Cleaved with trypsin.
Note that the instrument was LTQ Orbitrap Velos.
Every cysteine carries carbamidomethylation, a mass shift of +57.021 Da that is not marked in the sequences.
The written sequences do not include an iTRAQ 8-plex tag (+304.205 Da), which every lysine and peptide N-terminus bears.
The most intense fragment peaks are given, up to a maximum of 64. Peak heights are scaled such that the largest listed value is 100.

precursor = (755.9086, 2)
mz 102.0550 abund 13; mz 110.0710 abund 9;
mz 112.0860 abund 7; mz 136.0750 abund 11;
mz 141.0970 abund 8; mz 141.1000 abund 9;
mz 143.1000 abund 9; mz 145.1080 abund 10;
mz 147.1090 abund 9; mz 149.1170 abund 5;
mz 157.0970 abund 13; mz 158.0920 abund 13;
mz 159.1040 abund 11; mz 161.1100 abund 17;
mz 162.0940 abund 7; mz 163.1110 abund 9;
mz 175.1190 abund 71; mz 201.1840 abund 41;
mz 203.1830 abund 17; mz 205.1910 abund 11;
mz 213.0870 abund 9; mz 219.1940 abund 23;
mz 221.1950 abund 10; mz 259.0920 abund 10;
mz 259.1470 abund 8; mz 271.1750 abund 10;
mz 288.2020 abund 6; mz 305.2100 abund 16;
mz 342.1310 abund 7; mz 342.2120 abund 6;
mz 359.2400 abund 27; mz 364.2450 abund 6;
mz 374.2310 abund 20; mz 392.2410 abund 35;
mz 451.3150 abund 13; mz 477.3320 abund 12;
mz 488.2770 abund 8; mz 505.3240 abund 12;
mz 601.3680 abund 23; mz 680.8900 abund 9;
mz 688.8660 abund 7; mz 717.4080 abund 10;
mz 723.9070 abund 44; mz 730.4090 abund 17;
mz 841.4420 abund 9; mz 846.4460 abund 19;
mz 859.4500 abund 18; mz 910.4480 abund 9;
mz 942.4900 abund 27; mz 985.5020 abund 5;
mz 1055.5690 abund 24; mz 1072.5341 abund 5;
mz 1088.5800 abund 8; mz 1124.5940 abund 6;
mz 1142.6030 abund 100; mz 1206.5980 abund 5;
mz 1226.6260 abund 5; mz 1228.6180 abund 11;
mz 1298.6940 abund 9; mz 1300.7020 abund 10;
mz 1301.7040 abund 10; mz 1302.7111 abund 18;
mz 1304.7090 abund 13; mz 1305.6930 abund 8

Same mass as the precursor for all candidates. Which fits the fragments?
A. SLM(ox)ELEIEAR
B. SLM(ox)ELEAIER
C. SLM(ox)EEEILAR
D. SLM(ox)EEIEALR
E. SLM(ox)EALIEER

D

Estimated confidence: 99%
Marked peaks: 102.0550: E immonium, 112.0860: R-NH3 immonium, 158.0920: y1-NH3, 175.1190: y1, 271.1750: y2-NH3, 288.2020: y2, 305.2100: intact tag, 342.2120: y3-NH3, 359.2400: y3, 364.2450: a1, 392.2410: b1, 477.3320: a2, 488.2770: y4, 505.3240: b2, 601.3680: y5, 717.4080: b4-CH4SO, 723.9070: precursor-CH4SO(2+), 730.4090: y6, 841.4420: y7-H2O, 846.4460: b5-CH4SO, 859.4500: y7, 910.4480: b5, 942.4900: y8-CH4SO, 1055.5690: y9-CH4SO, 1088.5800: b7-CH4SO